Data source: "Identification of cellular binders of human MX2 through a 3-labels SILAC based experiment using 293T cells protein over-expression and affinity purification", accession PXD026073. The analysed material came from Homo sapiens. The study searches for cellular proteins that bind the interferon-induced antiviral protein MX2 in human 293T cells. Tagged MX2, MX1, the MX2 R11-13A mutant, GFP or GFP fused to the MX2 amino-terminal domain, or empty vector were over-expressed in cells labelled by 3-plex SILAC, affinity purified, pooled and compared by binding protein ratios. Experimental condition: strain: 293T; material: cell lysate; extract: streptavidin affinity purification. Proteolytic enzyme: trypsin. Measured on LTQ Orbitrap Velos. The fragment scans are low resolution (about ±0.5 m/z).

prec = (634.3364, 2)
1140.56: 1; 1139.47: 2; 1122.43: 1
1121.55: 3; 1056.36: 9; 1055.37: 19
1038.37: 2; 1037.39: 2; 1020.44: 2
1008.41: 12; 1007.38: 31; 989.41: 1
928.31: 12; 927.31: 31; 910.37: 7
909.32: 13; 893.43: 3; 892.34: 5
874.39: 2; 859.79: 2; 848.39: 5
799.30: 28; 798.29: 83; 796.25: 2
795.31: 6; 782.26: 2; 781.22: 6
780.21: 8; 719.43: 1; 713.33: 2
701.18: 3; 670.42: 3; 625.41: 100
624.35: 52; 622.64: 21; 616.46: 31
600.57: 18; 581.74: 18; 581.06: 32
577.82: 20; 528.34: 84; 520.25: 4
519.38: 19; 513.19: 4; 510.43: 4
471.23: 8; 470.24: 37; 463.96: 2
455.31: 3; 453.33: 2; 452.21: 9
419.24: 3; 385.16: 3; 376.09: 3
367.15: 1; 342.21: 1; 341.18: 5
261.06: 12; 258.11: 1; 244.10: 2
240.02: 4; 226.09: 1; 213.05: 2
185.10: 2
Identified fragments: a2 at 185.10, b2 at 213.05, y2 at 261.06, b3 at 341.18, y3 at 376.09, b4-H2O at 452.21, b4 at 470.24, b4 M+1 at 471.23, y4 at 513.19, y9-H2O^2+ at 519.38, y9^2+ at 528.34, y10^2+ at 577.82, precursor-H2O^2+ at 625.41, y6 at 701.18, y7-H2O at 780.21, y7 at 798.29, y7 M+1 at 799.30, b8-H2O at 874.39, b8 at 892.34, b8 M+1 at 893.43, y8-H2O at 909.32, y8 at 927.31, y8 M+1 at 928.31, b9-H2O at 989.41, b9 at 1007.38, b9 M+1 at 1008.41, y9-H2O at 1037.39, y9-NH3 at 1038.37, y9 at 1055.37, y9 M+1 at 1056.36, b10 at 1121.55, b10 M+1 at 1122.43
ID: IVKEPTSHDNK [almost certain]
Chemical formula: C54H90N16O19
Monoisotopic mass: 1266.6568 Da
Cleavages seen: 9 of 10
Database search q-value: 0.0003
Source protein: E3 SUMO-protein ligase RanBP2 (RANBP2, P49792)
Location: 1322-1332
Neutral mass: 1266.658 Da